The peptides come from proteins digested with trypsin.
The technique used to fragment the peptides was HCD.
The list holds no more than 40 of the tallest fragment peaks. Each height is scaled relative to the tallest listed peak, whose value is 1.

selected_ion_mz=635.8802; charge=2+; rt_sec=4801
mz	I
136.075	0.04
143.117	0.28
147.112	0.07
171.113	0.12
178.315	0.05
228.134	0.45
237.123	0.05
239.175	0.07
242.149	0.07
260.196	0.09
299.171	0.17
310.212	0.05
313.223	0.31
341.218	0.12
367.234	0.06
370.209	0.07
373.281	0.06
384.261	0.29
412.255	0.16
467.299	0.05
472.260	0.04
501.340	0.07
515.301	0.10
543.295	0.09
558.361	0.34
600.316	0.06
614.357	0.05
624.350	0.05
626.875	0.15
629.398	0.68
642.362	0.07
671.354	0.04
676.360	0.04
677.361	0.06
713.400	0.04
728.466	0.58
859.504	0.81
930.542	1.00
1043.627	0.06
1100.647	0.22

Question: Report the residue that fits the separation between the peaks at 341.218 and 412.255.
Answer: Gap of 71.037 observed, consistent with residue mass 71.037 for alanine (A).

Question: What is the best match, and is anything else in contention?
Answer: GLGLAMVAGGAILK
How sure: very strong, 99%
Next best: none found

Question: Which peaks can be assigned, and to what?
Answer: 143.117 a2, 147.112 y1, 171.113 b2, 228.134 b3, 242.149 internal GLA, 260.196 y2, 299.171 internal GGAI, 313.223 a4, 341.218 b4, 373.281 y3, 384.261 a5, 412.255 b5, 501.340 y5, 515.301 a6, 543.295 b6, 558.361 y6, 624.350 b7-H2O, 626.875 precursor-H2O²⁺, 629.398 y7, 642.362 b7, 713.400 b8, 728.466 y8, 859.504 y9, 930.542 y10, 1043.627 y11, 1100.647 y12

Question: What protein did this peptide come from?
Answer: BY PROTMAP: gi|342319849|gb|EGU11794.1| MPU1p [Rhodotorula glutinis ATCC 204091] (FGENESH: predicted gene_3.217, A0A0K3CBJ3, Rhodotorula toruloides), residues 58 to 71; number of other genes with the same peptide: 3.

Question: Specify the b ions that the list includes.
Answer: b2, b3, b4, b5, b6, b7 and b8.

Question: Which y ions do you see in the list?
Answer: y1, y2, y3, y5, y6, y7, y8, y9, y10, y11 and y12.